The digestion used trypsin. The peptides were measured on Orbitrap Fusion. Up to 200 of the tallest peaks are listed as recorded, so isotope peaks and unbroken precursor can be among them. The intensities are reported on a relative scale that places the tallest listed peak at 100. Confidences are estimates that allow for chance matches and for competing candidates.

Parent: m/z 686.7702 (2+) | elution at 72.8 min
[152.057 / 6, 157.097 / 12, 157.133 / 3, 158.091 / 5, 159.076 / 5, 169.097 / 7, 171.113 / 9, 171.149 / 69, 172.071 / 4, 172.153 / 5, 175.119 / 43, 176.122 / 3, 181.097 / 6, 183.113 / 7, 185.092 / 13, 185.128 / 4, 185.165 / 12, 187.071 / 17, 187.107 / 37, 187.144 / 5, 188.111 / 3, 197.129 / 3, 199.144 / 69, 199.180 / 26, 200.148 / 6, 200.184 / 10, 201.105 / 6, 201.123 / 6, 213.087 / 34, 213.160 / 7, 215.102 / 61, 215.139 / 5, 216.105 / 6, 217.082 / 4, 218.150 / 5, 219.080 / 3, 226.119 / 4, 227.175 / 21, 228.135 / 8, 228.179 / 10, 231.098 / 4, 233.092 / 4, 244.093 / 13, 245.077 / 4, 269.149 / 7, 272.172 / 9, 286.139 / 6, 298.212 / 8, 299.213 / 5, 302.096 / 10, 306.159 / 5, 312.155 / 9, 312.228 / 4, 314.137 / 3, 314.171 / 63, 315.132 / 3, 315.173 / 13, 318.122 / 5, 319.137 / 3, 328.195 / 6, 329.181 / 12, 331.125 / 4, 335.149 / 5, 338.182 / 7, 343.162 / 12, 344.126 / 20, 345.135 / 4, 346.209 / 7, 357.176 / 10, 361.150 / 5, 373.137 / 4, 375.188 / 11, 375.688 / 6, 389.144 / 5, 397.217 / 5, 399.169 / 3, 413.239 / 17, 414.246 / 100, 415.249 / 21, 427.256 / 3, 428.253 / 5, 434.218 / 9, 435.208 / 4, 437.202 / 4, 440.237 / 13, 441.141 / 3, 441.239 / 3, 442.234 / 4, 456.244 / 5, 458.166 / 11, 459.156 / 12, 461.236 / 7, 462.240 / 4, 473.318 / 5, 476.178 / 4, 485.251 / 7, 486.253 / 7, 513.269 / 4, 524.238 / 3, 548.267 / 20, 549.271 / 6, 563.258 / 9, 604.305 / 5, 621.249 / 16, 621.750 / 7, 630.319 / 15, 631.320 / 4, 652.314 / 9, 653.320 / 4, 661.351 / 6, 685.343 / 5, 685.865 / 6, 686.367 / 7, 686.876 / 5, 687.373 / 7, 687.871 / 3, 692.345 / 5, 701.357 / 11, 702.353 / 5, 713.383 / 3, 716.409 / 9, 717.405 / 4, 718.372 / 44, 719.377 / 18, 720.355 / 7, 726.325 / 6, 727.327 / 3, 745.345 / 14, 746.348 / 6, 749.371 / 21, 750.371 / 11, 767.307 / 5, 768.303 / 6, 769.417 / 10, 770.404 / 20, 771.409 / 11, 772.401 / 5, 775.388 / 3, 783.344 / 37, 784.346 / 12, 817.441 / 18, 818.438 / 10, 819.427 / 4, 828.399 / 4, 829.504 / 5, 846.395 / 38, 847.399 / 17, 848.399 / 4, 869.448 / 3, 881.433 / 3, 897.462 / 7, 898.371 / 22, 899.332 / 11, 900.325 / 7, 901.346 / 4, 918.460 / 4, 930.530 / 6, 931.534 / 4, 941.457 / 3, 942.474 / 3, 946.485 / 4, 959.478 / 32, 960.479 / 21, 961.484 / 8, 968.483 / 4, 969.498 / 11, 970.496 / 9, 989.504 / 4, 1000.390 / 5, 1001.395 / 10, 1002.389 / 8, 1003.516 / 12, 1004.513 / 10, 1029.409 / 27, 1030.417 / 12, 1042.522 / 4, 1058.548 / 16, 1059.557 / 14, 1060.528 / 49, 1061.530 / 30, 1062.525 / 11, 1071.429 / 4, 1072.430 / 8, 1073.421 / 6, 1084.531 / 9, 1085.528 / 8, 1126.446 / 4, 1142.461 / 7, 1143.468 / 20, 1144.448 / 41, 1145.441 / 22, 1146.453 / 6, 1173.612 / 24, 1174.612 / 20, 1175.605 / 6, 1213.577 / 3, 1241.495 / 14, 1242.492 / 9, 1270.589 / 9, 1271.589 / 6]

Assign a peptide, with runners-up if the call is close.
{"MPDMDGYEVC[Carbamidomethyl]R": "almost certain"}

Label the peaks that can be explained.
y1 175.119, y2 335.149, y3 434.218, y4 563.258, y5 726.325, y6 783.344, y7 898.371, y8 1029.409, y9 1144.448, y10 1241.495, y10^2 621.249, b3 344.126, y1-NH3 158.091, y2-NH3 318.122, a2 201.105, y1 13C 176.122, y10^2 13C 621.750, y5 13C 727.327, y6 13C 784.346, y8 13C 1030.417, y10 13C 1242.492
Further peaks fit a co-eluting peptide: VVIGGEVGLSDQAK (2+, m/z 686.38): b2 199.144, y2 218.150, b3 312.228, y3 346.209, y4 461.236, y5 548.267, y6 661.351, y7 718.372, y8 817.441, y9 946.485, y11 1060.528, y12 1173.612